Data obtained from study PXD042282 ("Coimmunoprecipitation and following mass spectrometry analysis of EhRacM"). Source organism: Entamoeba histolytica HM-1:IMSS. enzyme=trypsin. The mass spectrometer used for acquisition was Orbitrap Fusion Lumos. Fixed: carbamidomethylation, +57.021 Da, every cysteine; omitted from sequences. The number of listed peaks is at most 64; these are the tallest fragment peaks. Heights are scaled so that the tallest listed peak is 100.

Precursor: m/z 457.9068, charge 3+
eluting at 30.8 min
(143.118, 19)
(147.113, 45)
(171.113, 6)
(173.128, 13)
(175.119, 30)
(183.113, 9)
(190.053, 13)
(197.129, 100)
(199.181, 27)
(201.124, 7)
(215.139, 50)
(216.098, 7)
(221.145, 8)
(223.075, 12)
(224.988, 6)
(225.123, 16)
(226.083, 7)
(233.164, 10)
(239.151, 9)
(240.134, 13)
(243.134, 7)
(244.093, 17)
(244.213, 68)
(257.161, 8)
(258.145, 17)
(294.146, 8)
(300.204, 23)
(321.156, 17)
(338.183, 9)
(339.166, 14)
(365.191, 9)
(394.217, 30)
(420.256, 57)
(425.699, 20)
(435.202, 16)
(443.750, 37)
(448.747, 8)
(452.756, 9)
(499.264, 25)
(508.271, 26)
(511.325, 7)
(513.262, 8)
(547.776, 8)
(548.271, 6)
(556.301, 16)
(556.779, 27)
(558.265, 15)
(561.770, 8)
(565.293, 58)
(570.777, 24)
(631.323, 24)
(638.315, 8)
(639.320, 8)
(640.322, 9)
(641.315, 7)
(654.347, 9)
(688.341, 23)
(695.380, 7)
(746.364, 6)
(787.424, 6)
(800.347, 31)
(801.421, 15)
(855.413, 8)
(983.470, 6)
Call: ELNEVRPVCQK
ID confidence: confident, 99%
PTMs: only the fixed ones
Elemental formula: C57H98N18O19S
Mass error: +0.7 ppm
Backbone bonds with an ion: 7 of 10
From protein: AP-2 complex subunit alpha (EHI_153240, A0A8U0WPD3)
Residues whose order the peaks leave open: E1-L2, P7-V8, C9-Q10
Fragment matches:
(143.118, 19) [?]
(147.113, 45) [y1]
(171.113, 6) [?]
(173.128, 13) [?]
(175.119, 30) [?]
(183.113, 9) [?]
(190.053, 13) [?]
(197.129, 100) [?]
(199.181, 27) [?]
(201.124, 7) [?]
(215.139, 50) [a2]
(216.098, 7) [?]
(221.145, 8) [?]
(223.075, 12) [?]
(224.988, 6) [?]
(225.123, 16) [b2-H2O]
(226.083, 7) [?]
(233.164, 10) [?]
(239.151, 9) [?]
(240.134, 13) [?]
(243.134, 7) [b2]
(244.093, 17) [?]
(244.213, 68) [?]
(257.161, 8) [y2-H2O]
(258.145, 17) [y2-NH3]
(294.146, 8) [?]
(300.204, 23) [?]
(321.156, 17) [?]
(338.183, 9) [?]
(339.166, 14) [b3-H2O]
(365.191, 9) [?]
(394.217, 30) [y6++]
(420.256, 57) [?]
(425.699, 20) [?]
(435.202, 16) [y3]
(443.750, 37) [y7++]
(448.747, 8) [?]
(452.756, 9) [?]
(499.264, 25) [y8-H2O++]
(508.271, 26) [y8++]
(511.325, 7) [?]
(513.262, 8) [internal RPVC]
(547.776, 8) [?]
(548.271, 6) [?]
(556.301, 16) [?]
(556.779, 27) [y9-NH3++]
(558.265, 15) [?]
(561.770, 8) [?]
(565.293, 58) [y9++]
(570.777, 24) [?]
(631.323, 24) [y5]
(638.315, 8) [?]
(639.320, 8) [?]
(640.322, 9) [?]
(641.315, 7) [?]
(654.347, 9) [?]
(688.341, 23) [?]
(695.380, 7) [?]
(746.364, 6) [?]
(787.424, 6) [y6]
(800.347, 31) [?]
(801.421, 15) [?]
(855.413, 8) [?]
(983.470, 6) [?]